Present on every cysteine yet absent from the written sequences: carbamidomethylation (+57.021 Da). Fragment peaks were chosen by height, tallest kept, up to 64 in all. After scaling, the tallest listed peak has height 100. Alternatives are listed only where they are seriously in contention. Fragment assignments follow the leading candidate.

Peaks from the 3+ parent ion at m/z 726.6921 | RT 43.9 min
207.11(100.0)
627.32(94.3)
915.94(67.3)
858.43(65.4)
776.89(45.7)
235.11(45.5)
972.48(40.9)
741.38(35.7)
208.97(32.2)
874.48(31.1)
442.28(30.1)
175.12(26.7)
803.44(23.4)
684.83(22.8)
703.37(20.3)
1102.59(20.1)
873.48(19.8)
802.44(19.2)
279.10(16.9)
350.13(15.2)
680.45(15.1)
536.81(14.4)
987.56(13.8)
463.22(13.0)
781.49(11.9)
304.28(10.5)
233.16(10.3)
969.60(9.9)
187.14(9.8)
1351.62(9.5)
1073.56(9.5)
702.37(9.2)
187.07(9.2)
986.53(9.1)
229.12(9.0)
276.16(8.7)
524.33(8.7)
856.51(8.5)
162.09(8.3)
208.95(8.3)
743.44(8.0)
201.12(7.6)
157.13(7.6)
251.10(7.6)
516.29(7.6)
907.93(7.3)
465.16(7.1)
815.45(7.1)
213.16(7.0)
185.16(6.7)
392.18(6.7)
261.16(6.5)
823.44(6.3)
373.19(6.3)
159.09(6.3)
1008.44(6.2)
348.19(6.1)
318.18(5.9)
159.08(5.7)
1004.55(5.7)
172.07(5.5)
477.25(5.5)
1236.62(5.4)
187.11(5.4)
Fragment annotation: [(175.12, "y1"), (627.32, "y10 2+"), (684.83, "y11 2+"), (741.38, "y12 2+"), (776.89, "y13 2+"), (858.43, "y14 2+"), (915.94, "y15 2+"), (972.48, "y16 2+"), (235.11, "b2"), (348.19, "b3"), (463.22, "b4"), (524.33, "y4-NH3"), (823.44, "y7-NH3"), (1236.62, "y10-NH3"), (1351.62, "y11-NH3"), (207.11, "a2"), (201.12, "ID-CO internal"), (229.12, "ID internal"), (233.16, "FI-CO internal"), (251.10, "YS internal"), (261.16, "FI internal"), (279.10, "DY internal"), (350.13, "DYA internal"), (392.18, "IDY internal")]
ID: SFIDYAIDYSYNNAPLRR - 90%
Formula: C99H144N26O30 | Theoretical neutral mass: 2177.0542 Da | Matched intensity: 59% | Cleavages seen: 8 of 17 | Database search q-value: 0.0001 | Protein match: Enoyl-acyl carrier reductase ENR (TGGT1_251930, A0A125YZQ9) | Residues: 344-361 | Organism: Toxoplasma gondii | Measured neutral mass: 2177.054 Da | Order not fixed by the main ion series: S1-F2, Y9-R17

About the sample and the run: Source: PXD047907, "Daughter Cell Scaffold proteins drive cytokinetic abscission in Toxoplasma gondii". Sample source (organism): Toxoplasma gondii GT1. Tachyzoite lysates immunoprecipitated with anti-HA (Protein A beads); inputs urea/trypsin digested, IPs digested with iST kit (Trypsin/LysC); nanoLC C18 90 min gradient on Q Exactive HF, DDA top20 HCD. Digestion protease: trypsin.